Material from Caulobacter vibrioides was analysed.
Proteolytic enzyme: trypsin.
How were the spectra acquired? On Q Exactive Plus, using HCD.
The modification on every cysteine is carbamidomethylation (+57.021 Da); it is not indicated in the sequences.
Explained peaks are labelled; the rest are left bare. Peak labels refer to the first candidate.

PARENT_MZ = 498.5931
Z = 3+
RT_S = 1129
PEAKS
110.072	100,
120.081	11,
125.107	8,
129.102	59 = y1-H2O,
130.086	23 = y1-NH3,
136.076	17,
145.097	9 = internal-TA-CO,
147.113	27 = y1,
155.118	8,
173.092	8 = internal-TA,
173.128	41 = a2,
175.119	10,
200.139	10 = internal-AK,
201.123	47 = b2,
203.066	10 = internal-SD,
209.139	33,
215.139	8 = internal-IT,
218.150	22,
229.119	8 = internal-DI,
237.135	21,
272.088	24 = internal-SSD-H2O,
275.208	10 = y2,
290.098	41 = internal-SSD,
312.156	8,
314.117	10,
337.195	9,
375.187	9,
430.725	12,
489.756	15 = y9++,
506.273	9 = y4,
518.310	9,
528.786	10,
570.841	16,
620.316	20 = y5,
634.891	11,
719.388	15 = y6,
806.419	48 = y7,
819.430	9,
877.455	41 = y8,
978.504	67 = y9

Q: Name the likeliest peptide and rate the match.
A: LSSDITASVNCAKK (99%)

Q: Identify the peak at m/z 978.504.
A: The peak at m/z 978.504 is y9: the last 9 residues (TASVNCAKK), charge 1+.

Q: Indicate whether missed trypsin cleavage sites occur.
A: Count: 1. Location: after K13.